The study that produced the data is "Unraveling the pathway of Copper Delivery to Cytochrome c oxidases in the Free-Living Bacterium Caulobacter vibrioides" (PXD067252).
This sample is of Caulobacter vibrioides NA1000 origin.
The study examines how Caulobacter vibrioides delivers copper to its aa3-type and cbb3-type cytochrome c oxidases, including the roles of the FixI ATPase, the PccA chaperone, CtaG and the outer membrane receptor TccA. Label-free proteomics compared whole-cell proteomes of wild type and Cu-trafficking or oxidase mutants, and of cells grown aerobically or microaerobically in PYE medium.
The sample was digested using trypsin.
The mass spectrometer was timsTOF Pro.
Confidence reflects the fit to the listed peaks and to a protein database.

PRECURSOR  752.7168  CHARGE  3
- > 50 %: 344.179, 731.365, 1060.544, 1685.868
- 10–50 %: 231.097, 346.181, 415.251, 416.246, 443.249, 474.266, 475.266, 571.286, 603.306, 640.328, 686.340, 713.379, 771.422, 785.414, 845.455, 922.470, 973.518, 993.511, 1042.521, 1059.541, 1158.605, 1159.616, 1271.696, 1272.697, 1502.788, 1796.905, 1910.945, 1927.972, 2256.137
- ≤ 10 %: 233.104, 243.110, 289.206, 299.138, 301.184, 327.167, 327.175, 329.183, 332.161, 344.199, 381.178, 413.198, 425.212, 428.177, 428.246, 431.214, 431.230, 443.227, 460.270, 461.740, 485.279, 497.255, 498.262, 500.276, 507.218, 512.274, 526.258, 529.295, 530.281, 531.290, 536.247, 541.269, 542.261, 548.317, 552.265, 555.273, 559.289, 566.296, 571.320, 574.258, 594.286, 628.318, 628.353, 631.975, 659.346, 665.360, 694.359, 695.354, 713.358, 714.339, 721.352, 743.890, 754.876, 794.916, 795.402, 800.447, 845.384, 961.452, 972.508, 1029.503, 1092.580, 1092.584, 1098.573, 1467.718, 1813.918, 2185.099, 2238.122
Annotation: y6 500.276 | y7 571.320 | y8 686.340 | y9 785.414 | y10 922.470 | y10++ 461.740 | y11 993.511 | y11++ 497.255 | y12 1092.580 | y13++ 628.318 | y15++ 713.379 | y16++ 794.916 | y17 1685.868 | y19 1927.972 | y21++ 1042.521 | y21+++ 695.354 | y22 2185.099 | b4 329.183 | b5 443.227 | b6 571.286 | b18 1813.918 | y18-NH3 1796.905 | y19-NH3 1910.945 | b5-H2O 425.212 | a4 301.184 | parent 2256.137 | int PYA 332.161 | int PYAV 431.230
Putative IDs:
1. ATGVNQPYAVYVAHVDAGGPAAK [99%]
PTMs: none | Formula: C101H154N28O31 | Share of listed intensity explained: 29% | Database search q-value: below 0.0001 | Protein: DegQ-family trypsin-like serine prototease (CCNA_00738, A0A0H3C5F5) | Residues: 281-303 | Taxon: Caulobacter vibrioides | Observed mass: 2255.129 Da
Apparently also in the isolation window: TELVSQLQEGEIR/2 at m/z 751.40, with b2 231.097 | b3 344.179 | b4 443.249 | y4 474.266 | b5 530.281 | y5 603.306 | y6 731.365 | b7 771.422 | y8 972.508 | y9 1059.541 | y10 1158.605 | y11 1271.696